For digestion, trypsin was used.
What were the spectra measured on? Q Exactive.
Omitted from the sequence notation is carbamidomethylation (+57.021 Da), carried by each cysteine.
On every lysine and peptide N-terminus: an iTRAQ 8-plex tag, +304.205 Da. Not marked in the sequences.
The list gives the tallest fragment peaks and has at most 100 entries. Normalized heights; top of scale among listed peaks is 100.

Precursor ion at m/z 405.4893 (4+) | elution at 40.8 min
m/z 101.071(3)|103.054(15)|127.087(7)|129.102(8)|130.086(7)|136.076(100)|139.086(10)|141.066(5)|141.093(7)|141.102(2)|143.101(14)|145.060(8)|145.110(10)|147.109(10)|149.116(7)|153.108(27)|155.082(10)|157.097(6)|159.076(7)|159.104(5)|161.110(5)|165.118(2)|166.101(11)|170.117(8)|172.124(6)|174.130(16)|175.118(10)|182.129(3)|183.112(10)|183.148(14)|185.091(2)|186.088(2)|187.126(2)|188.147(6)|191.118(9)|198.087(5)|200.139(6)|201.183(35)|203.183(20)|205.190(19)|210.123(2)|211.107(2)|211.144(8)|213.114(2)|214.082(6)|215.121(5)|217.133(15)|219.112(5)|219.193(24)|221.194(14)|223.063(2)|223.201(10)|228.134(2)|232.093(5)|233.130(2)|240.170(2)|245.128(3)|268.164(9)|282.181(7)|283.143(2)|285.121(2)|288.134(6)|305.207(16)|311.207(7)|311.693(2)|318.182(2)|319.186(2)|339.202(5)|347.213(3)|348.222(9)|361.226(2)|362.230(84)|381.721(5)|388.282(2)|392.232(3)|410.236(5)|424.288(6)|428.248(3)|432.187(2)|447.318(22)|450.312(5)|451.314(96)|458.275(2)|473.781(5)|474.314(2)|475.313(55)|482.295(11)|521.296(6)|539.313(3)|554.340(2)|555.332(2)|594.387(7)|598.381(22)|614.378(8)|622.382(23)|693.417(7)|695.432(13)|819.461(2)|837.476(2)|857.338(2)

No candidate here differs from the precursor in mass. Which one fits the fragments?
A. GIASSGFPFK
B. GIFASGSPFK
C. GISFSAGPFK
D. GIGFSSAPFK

B fits best. Match counts for b and y ions: 6 for A, 9 for B, 6 for C and 6 for D.

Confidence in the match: 0.99
Peak identities:
348.22: y_3++
362.23: b_1+
447.32: a_2+
451.31: y_1+
475.31: b_2+
594.39: a_3+
598.38: y_2+
622.38: b_3+
693.42: b_4+
695.43: y_3+
819.46: b_6-H2O+
837.48: b_6+